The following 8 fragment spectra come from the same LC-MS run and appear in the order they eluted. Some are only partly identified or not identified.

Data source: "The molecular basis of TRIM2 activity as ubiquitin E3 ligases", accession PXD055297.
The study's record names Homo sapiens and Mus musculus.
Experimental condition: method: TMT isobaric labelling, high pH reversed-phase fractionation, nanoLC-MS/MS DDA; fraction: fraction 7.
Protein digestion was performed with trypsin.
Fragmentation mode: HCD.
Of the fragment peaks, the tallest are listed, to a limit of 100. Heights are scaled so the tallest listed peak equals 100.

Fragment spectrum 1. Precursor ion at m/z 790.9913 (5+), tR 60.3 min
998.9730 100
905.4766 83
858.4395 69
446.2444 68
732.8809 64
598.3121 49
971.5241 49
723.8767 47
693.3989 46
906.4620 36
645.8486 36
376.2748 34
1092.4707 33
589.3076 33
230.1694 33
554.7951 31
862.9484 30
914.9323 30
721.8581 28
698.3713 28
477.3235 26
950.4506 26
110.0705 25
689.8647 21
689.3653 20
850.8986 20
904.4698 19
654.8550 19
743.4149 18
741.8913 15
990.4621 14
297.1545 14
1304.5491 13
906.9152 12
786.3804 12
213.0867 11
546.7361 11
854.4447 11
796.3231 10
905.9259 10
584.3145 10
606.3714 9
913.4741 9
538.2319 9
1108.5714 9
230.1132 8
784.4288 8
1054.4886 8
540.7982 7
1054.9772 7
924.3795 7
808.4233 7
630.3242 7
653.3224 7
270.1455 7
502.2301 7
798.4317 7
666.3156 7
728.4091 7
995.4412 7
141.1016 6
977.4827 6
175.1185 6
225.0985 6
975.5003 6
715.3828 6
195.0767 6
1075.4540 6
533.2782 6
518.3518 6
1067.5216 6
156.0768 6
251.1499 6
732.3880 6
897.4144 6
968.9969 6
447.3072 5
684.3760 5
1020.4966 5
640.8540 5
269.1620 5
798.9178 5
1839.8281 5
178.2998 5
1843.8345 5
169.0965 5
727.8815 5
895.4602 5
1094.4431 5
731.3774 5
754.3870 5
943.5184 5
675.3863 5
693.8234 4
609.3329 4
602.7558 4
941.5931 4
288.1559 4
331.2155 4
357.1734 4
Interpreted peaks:
376.2748: y1 +K[TMT6plex]
477.3235: y2 +T
606.3714: y3 +E
693.3989: y4 +S
808.4233: y5 +D
905.4766: y6 +P
1020.4966: y7 +D
653.3224: y9²⁺ +RE
721.8581: y10²⁺ +H
786.3804: y11²⁺ +E
850.8986: y12²⁺ +E
914.9323: y13²⁺ +Q
950.4506: y14²⁺ +A
998.9730: y15²⁺ +P
666.3156: y15³⁺
331.2155: b1 +[TMT6plex]-T
446.2444: b2 +D
630.3242: b4 +PS
743.4149: b5 +L
858.4395: b6 +D
971.5241: b7 +L
1108.5714: b8 +H
554.7951: b8²⁺
598.3121: b9²⁺ +S
654.8550: b10²⁺ +L
698.3713: b11²⁺ +S
741.8913: b12²⁺ +S
798.4317: b13²⁺ +I
862.9484: b14²⁺ +E
913.4741: b15²⁺ +T
675.3863: y4-H2O
905.9259: y13-H2O²⁺
990.4621: y15-NH3²⁺
1054.4886: y16-NH3²⁺
589.3076: b9-H2O²⁺
645.8486: b10-H2O²⁺
689.3653: b11-H2O²⁺
732.8809: b12-H2O²⁺
904.4698: b15-H2O²⁺
968.9969: b16-NH3²⁺
141.1016: internal PA-CO
169.0965: internal PA
213.0867: internal DP
225.0985: internal HS
230.1132: internal TQ
251.1499: internal LH
270.1455: internal SLS-H2O
288.1559: internal SLS
297.1545: internal QPA
110.0705: immonium H
230.1694: cleaved tag
689.8647: b11-H2O²⁺ 13C
Suggested sequence: [TMT6plex]-TDPSLDLHSLSSIETQPAQEEHREDPDSETK[TMT6plex] selected as M+1
Confidence in the match: 99%
Not ruled out: none
Cleavages seen: 28 of 30; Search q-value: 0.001

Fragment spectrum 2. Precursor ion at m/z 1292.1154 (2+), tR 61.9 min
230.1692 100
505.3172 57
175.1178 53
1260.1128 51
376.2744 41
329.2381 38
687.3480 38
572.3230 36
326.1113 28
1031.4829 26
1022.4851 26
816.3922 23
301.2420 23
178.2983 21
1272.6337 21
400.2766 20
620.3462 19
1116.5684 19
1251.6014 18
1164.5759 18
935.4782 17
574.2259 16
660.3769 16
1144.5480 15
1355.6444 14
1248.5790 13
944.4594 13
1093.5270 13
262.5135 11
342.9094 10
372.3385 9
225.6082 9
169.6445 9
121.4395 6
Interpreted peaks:
376.2744: y1 +K[TMT6plex]
505.3172: y2 +E
620.3462: y3 +D
935.4782: y5 +WE
1022.4851: y6 +S
1093.5270: y7 +A
1164.5759: y8 +A
329.2381: b1 +[TMT6plex]-V
400.2766: b2 +A
572.3230: b4 +GD
687.3480: b5 +D
816.3922: b6 +E
944.4594: b7 +Q
1031.4829: b8 +S
1144.5480: b9 +I
1272.6337: b10 +Q
301.2420: a1
1116.5684: a9
1260.1128: precursor-CH4SO²⁺
230.1692: cleaved tag
Suggested sequence: [TMT6plex]-VAGDDEQSIQM[Oxidation]AASWEDEK[TMT6plex]
Confidence in the match: 99%
Not ruled out: none
Cleavages seen: 16 of 18; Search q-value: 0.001

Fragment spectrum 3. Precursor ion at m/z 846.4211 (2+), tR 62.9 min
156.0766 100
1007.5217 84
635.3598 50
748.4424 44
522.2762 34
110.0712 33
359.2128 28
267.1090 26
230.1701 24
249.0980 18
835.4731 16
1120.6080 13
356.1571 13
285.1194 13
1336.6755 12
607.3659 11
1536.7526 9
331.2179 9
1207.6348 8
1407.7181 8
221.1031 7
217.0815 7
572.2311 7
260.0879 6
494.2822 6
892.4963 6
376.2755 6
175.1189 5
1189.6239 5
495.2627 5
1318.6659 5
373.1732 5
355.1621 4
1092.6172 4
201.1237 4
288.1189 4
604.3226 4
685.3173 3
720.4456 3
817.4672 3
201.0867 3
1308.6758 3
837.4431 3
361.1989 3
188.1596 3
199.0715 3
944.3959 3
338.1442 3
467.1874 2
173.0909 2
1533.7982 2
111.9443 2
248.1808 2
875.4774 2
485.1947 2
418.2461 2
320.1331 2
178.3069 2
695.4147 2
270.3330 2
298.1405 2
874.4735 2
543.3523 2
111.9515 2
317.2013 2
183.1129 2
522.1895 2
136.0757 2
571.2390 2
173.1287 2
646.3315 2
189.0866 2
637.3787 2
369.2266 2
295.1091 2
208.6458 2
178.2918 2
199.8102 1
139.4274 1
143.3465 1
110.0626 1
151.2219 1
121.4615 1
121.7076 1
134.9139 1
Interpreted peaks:
156.0766: y1 +H
285.1194: y2 +E
356.1571: y3 +A
485.1947: y4 +E
572.2311: y5 +S
685.3173: y6 +I
944.3959: y9 +SGD
359.2128: b1 +[TMT6plex]-E
522.2762: b2 +Y
635.3598: b3 +L
748.4424: b4 +L
835.4731: b5 +S
892.4963: b6 +G
1007.5217: b7 +D
1120.6080: b8 +I
1207.6348: b9 +S
1336.6755: b10 +E
1407.7181: b11 +A
1536.7526: b12 +E
267.1090: y2-H2O
338.1442: y3-H2O
467.1874: y4-H2O
817.4672: b5-H2O
1189.6239: b9-H2O
1318.6659: b10-H2O
331.2179: a1
494.2822: a2
607.3659: a3
720.4456: a4
1092.6172: a8
173.0909: internal EA-CO
173.1287: internal LS-CO
183.1129: internal LS-H2O
189.0866: internal SE-CO
199.0715: internal SE-H2O
201.0867: internal EA
201.1237: internal LS
217.0815: internal SE
260.0879: internal SGD
288.1189: internal SEA
373.1732: internal LSGD
110.0712: immonium H
136.0757: immonium Y
230.1701: cleaved tag
Suggested sequence: [TMT6plex]-EYLLSGDISEAEH
Confidence in the match: 99%
Not ruled out: none
Cleavages seen: 12 of 12; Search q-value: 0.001

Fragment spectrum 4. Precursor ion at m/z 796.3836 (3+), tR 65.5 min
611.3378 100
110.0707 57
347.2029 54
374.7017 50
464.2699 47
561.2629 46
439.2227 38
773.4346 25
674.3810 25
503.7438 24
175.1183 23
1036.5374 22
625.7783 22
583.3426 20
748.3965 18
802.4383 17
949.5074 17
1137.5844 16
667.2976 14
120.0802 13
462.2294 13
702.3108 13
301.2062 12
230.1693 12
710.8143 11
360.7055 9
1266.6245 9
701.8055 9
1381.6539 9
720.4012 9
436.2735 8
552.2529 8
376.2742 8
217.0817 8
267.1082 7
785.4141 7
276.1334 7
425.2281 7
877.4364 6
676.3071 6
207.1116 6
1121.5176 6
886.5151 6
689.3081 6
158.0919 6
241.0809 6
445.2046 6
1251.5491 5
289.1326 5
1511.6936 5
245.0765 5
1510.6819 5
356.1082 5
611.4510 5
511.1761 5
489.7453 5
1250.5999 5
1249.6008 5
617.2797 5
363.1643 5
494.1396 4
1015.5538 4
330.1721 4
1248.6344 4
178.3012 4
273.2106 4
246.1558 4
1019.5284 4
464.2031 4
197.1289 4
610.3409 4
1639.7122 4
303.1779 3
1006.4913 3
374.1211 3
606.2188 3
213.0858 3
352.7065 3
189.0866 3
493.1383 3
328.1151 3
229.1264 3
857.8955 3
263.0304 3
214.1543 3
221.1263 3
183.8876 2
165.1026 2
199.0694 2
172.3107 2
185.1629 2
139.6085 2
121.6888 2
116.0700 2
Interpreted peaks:
175.1183: y1 +R
246.1558: y2 +A
347.2029: y3 +T
462.2294: y4 +D
674.3810: y6 +LV
802.4383: y7 +Q
949.5074: y8 +F
1036.5374: y9 +S
1137.5844: y10 +T
1266.6245: y11 +E
1381.6539: y12 +D
301.2062: b1 +[TMT6plex]-A
464.2699: b2 +Y
611.3378: b3 +F
748.3965: b4 +H
374.7017: b4²⁺
877.4364: b5 +E
439.2227: b5²⁺
503.7438: b6²⁺ +E
561.2629: b7²⁺ +D
625.7783: b8²⁺ +E
676.3071: b9²⁺ +T
158.0919: y1-NH3
229.1264: y2-NH3
330.1721: y3-NH3
165.1026: y3-H2O²⁺
445.2046: y4-NH3
785.4141: y7-NH3
1249.6008: y11-NH3
552.2529: b7-H2O²⁺
667.2976: b9-H2O²⁺
710.8143: b10-H2O²⁺
273.2106: a1
436.2735: a2
583.3426: a3
720.4012: a4
189.0866: internal TS
199.0694: internal DT-H2O
217.0817: internal DT
245.0765: internal ED
267.1082: internal HE
276.1334: internal FQ
356.1082: internal EED-H2O
363.1643: internal SFQ
374.1211: internal EED
511.1761: internal HEED
110.0707: immonium H
120.0802: immonium F
230.1693: cleaved tag
1250.5999: y11-NH3 13C
Suggested sequence: [TMT6plex]-AYFHEEDETSFQLVDTAR
Confidence in the match: 99%
Not ruled out: none
Cleavages seen: 16 of 17; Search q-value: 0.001

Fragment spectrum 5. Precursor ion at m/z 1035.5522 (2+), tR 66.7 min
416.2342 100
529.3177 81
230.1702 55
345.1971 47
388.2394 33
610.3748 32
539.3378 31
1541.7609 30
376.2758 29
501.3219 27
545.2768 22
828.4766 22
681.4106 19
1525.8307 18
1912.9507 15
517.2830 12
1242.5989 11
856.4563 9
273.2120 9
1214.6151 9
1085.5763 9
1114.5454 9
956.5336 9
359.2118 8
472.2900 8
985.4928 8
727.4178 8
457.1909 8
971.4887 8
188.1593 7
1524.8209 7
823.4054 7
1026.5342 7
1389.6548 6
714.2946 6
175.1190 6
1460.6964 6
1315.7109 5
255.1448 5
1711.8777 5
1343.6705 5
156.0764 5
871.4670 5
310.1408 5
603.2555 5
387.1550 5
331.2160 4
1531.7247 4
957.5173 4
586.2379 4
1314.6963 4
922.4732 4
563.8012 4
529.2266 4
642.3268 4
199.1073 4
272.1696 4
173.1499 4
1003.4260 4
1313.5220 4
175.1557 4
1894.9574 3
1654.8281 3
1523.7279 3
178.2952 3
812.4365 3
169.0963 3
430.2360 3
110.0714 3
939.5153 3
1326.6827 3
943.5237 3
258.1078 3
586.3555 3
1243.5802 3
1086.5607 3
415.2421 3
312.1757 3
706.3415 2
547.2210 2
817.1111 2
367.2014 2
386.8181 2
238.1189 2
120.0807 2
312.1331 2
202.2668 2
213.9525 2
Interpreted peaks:
175.1190: y1 +R
272.1696: y2 +P
430.2360: y4 +AS
943.5237: y9
1314.6963: y13
1524.8209: y15 +PI
359.2118: b1 +[TMT6plex]-E
416.2342: b2 +G
545.2768: b3 +E
642.3268: b4 +P
812.4365: b6 +IG
255.1448: y2-NH3
331.2160: a1
388.2394: a2
517.2830: a3
1026.5342: precursor-NH3²⁺
230.1702: cleaved tag
1315.7109: y13 13C
1525.8307: y15 13C
Suggested sequence: [TMT6plex]-EGEPIGTNVISIEAASPR selected as M+1
Confidence in the match: 75%
Not ruled out: [TMT6plex]-EGEPIGTN[Deamidated]VISIEAASPR - 5%; other - 20%
The 1 Da shift has two readings: isotope or deamidation.

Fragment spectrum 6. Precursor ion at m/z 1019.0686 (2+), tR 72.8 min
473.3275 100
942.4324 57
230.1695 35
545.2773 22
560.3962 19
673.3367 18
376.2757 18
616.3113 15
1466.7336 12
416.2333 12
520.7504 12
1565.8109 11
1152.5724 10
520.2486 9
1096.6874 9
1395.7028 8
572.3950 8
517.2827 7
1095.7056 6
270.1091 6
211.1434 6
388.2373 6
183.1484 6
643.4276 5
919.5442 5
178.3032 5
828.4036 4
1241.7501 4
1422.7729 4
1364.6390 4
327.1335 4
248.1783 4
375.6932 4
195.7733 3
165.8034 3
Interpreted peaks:
376.2757: y1 +K[TMT6plex]
473.3275: y2 +P
572.3950: y3 +V
643.4276: y4 +A
1095.7056: y8
416.2333: b2 +[TMT6plex]-GE
545.2773: b3 +E
616.3113: b4 +A
673.3367: b5 +G
942.4324: b8 +PGD
1152.5724: b10 +PL
388.2373: a2
517.2827: a3
183.1484: internal PL-CO
211.1434: internal PL
270.1091: internal PGD
230.1695: cleaved tag
Suggested sequence: [TMT6plex]-GEEAGPGDPLLEAVPK[TMT6plex]
Confidence in the match: 99%
Not ruled out: none
Cleavages seen: 10 of 15; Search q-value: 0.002

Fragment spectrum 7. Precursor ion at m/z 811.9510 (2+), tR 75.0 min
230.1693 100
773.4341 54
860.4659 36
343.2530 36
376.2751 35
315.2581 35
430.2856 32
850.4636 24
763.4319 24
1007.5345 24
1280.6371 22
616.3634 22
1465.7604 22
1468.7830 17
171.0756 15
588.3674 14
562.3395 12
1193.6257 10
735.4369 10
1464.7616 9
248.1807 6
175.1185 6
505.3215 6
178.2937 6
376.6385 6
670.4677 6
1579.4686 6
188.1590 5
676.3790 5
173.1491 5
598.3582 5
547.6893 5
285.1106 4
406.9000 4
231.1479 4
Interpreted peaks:
376.2751: y1 +K[TMT6plex]
505.3215: y2 +E
562.3395: y3 +G
676.3790: y4 +N
773.4341: y5 +P
860.4659: y6 +S
1007.5345: y7 +F
1280.6371: y9 +SW
343.2530: b1 +[TMT6plex]-I
430.2856: b2 +S
616.3634: b3 +W
763.4319: b4 +F
850.4636: b5 +S
598.3582: b3-H2O
315.2581: a1
588.3674: a3
735.4369: a4
230.1693: cleaved tag
Suggested sequence: [TMT6plex]-ISWFSPNGEK[TMT6plex]
Confidence in the match: 99%
Not ruled out: none
Cleavages seen: 9 of 9; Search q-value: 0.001

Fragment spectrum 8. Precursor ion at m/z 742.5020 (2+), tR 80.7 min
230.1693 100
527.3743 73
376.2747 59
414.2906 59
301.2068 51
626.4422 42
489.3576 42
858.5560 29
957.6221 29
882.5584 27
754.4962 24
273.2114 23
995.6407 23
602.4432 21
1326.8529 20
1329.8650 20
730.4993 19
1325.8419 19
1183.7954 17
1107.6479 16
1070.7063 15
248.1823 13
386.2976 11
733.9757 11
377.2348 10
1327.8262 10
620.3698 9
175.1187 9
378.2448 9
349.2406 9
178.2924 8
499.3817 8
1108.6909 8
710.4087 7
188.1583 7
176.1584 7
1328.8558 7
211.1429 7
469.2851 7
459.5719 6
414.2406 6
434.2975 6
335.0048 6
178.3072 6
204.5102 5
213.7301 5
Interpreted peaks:
376.2747: y1 +K[TMT6plex]
489.3576: y2 +I
602.4432: y3 +I
730.4993: y4 +Q
858.5560: y5 +Q
957.6221: y6 +V
1070.7063: y7 +L
1183.7954: y8 +I
301.2068: b1 +[TMT6plex]-A
414.2906: b2 +I
527.3743: b3 +L
626.4422: b4 +V
754.4962: b5 +Q
882.5584: b6 +Q
995.6407: b7 +I
273.2114: a1
386.2976: a2
499.3817: a3
230.1693: cleaved tag
Suggested sequence: [TMT6plex]-AILVQQIIK[TMT6plex]
Confidence in the match: 99%
Not ruled out: none
Cleavages seen: 8 of 8; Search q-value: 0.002